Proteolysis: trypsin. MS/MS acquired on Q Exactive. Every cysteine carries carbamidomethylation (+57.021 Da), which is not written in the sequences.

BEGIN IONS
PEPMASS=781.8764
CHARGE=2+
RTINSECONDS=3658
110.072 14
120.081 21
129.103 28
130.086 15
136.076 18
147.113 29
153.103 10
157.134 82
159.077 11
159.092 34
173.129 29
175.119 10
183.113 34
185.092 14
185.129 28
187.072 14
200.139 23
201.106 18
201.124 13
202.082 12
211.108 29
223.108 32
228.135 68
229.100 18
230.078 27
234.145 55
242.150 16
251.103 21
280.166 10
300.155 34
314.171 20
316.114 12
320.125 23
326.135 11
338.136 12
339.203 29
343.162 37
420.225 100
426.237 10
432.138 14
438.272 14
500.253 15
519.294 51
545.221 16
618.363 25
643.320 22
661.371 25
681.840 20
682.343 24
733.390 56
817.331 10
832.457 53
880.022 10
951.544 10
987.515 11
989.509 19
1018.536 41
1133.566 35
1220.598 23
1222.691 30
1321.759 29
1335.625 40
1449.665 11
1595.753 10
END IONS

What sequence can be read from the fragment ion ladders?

Neutral mass 1561.738 Da (precursor m/z 781.8764, 2+).

Stepping through the y ions from the C-terminus, beginning from water plus a proton (19.018):
y1 147.113: +128.095 = K
y2 234.145: +87.032 = S
y3 420.225: +186.080 = W
y4 519.294: +99.069 = V
y5 618.363: +99.069 = V
y6 733.390: +115.027 = D
y7 832.457: +99.067 = V
y8 1018.536: +186.079 = W
y9 1133.566: +115.030 = D
y10 1220.598: +87.032 = S
y11 1335.625: +115.027 = D
y12 1449.665: +114.040 = N
What is left from the last y ion to MH+: 113.08 = L/I

Stepping through the b ions from the N-terminus, beginning from a proton (1.007):
b2 228.135: +227.128 = a gap that may be A + R, or L/I + N, or Q + V (this step gives no order)
b3 343.162: +115.027 = D
b5 545.221: +202.059 = a gap that may be A + M, or D + S (this step gives no order)

With a calculated mass of 1561.741 Da, LNDSDWVDVVWSK is the matched peptide. Note that the steps do not separate L from I.

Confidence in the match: high
Fragment assignments:
y1-H2O	129.103
y1-NH3	130.086
y1	147.113
immonium W	159.092
a2	200.139
int ND-CO	202.082
b2-NH3	211.108
b2	228.135
int ND	230.078
y2	234.145
int VDV	314.171
b3-NH3	326.135
b3	343.162
y3	420.225
int NDSD	432.138
int WVDV	500.253
y4	519.294
b5	545.221
y5	618.363
y6	733.390
y7	832.457
y8	1018.536
y9	1133.566
y10	1220.598
y11	1335.625
y12	1449.665